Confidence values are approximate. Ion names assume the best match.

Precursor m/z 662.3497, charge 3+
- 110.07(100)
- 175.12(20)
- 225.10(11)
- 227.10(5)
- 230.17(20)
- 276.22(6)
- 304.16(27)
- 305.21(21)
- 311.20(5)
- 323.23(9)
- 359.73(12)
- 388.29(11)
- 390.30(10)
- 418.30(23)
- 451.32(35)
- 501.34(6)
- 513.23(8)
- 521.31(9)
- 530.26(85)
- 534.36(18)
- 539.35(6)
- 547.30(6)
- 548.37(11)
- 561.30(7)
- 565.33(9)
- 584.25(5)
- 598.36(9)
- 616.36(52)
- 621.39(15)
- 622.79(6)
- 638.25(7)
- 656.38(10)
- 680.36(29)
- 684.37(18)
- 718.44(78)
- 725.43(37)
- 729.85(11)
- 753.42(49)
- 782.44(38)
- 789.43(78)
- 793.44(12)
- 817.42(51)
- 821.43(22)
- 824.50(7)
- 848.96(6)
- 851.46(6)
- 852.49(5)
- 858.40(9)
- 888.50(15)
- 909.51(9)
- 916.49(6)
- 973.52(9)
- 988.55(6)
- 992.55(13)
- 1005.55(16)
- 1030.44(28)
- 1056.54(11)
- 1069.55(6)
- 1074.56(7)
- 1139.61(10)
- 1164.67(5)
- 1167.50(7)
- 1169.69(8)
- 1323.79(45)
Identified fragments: 451.32 -> y1, 598.36 -> y2, 782.44 -> y4, 1069.55 -> y7, 418.30 -> b1, 565.33 -> b2, 680.36 -> b3, 817.42 -> b4, 916.49 -> b5, 973.52 -> b6, 1074.56 -> b7, 534.36 -> y2-CH4SO, 621.39 -> y3-CH4SO, 718.44 -> y4-CH4SO, 1005.55 -> y7-CH4SO, 501.34 -> b2-CH4SO, 616.36 -> b3-CH4SO, 753.42 -> b4-CH4SO, 852.49 -> b5-CH4SO, 909.51 -> b6-CH4SO, 1056.54 -> b7-H2O, 1139.61 -> b8-CH4SO, 390.30 -> a1, 789.43 -> a4, 888.50 -> a5, 110.07 -> Imm-H, 305.21 -> cleaved tag
Rank 1: [TMTpro]-LM[Oxidation]DHVGTEPSM[Oxidation]K[TMTpro], 0.99
PTMs: a TMTpro tag on the N-terminus, oxidation on M2, oxidation on M11 and a TMTpro tag on K12
Elemental formula: C72[13C]14H143N17[15N]4O27S2
Matched intensity: 58%
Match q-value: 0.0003
Protein: Dolichyl-diphosphooligosaccharide--protein glycosyltransferase subunit 2 (Rpn2, Q9DBG6)
Protein positions: 218-229
Protein's organism: Mus musculus
Residues the ladder does not order: P9-S10

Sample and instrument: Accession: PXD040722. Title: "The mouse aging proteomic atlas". Sample source (organism): Mus musculus. Recorded for this sample: strain: C57BL/6J; genotype: wild type; mixed in run: ages 6, 15, 24 and 30 months. Enzymatic digestion was performed using trypsin. Recorded on Orbitrap Fusion Lumos.